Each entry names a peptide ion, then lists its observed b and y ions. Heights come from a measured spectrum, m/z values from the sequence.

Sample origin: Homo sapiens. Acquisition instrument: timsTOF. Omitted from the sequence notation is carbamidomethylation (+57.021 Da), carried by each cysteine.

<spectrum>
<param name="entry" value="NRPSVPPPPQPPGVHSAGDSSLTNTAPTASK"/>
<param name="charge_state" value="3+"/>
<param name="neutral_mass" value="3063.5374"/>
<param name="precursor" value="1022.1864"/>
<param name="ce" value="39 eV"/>
<mzs>503.282 651.357 661.354 789.410 1070.574 1177.606</mzs>
<intensities>47 40 100 30 17 22</intensities>
<ann>"y5" "b6" "b13 2+" "y8" "b10" "y12"</ann>
</spectrum>

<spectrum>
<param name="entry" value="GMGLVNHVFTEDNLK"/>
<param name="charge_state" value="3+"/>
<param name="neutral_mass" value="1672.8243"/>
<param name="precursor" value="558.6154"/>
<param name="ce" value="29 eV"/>
<mzs>189.069 246.091 260.197 359.175 374.240 551.780 593.290 608.801 618.309 658.336 709.345 714.878 719.357 743.388 808.413 866.425 965.494 1102.553 1216.596</mzs>
<intensities>55 19 50 28 58 41 30 28 18 25 31 38 25 100 4 67 37 17 29</intensities>
<ann>"b2" "b3" "y2" "b4" "y3" "y9 2+" "b11 2+" "y10 2+" "y5" "y11 2+" "b7" "y12 2+" "y6" "y13 2+" "b8" "y7" "y8" "y9" "y10"</ann>
</spectrum>

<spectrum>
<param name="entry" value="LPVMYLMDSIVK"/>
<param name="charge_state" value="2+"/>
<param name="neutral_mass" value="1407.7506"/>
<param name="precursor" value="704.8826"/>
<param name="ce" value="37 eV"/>
<mzs>246.181 310.213 441.253 446.297 561.324 604.316 692.365 805.449 968.512 1099.553 1198.621</mzs>
<intensities>100 7 89 65 72 42 72 52 67 28 36</intensities>
<ann>"y2" "b3" "b4" "y4" "y5" "b5" "y6" "y7" "y8" "y9" "y10"</ann>
</spectrum>